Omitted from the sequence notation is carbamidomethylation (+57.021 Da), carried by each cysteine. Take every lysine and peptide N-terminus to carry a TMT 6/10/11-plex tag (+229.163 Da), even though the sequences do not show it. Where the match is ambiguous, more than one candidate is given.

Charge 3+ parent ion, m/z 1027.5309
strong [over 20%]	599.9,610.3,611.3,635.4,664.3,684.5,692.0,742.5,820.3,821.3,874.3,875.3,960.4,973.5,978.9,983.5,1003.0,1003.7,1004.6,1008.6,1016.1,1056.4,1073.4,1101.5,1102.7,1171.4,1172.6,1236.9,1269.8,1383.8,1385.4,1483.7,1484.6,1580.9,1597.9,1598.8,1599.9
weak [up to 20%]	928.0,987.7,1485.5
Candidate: SLSFPILNPALSQPSQPS[Phospho]SPLPGSHGR
How sure: 45%
Lower-ranked matches: SLSFPILNPALSQPSQPSS[Phospho]PLPGSHGR (prob. 40%)
Localization is not certain.
Protein match: RING finger protein 214 (RNF214, Q8ND24) | Location: 483-509 | Protein's organism: Homo sapiens
Peaks accounted for (top candidate):
| m/z | ion |
|---|---|
| 610.3 | y6 |
| 1101.5 | b8 |
| 820.3 | y8 |
| 874.3 | b6 |
| 742.5 | y14++ |
| 1171.4 | y11 |
| 664.3 | b4 |
| 1483.7 | y14 |
| 1172.6 | y11 M+1 |
| 821.3 | y8 M+1 |
| 1597.9 | b13 |
| 611.3 | y6 M+1 |
| 1073.4 | y11-H3PO4 |
| 875.3 | b6 M+1 |
| 635.4 | b10++ |
| 692.0 | b11++ |
| 1056.4 | y10-H2O |
| 599.9 | b9++ |
| 987.7 | b7 |

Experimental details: The sample originates from Homo sapiens. The proteins had been digested by trypsin. Data were collected with CID fragmentation on Orbitrap Fusion Lumos. Low-resolution MS/MS; allow 0.5 m/z on fragment masses.